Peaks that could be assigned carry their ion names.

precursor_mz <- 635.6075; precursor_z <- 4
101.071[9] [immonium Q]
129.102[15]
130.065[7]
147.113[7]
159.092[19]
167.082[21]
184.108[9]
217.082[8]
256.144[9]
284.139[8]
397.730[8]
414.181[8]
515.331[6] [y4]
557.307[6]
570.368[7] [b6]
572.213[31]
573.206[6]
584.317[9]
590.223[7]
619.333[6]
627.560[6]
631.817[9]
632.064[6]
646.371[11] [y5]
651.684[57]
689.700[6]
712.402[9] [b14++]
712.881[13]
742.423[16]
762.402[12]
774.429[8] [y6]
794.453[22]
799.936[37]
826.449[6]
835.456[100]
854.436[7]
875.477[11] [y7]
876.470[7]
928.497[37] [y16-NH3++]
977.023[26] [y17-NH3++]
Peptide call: KLSGIAPQKGNISELQTQMNLIR
Confidence: high, 90%
Modified residues: none; Explained intensity: 20%; Bonds covered: 6 of 22; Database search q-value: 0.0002; Protein's organism: Akkermansia muciniphila; Order taken from the database: K1-A6, P7-E14, L15-Q16, N20-R23

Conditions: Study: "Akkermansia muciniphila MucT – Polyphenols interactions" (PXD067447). Sample species: Akkermansia muciniphila ATCC BAA-835. Conditions of this sample: strain: MucT (ATCC BAA-835); material: cells; medium: basal medium; treatment: vehicle control; time: 12 h. The protease used was trypsin. Precursors were fragmented using HCD; instrument: Orbitrap Exploris 480.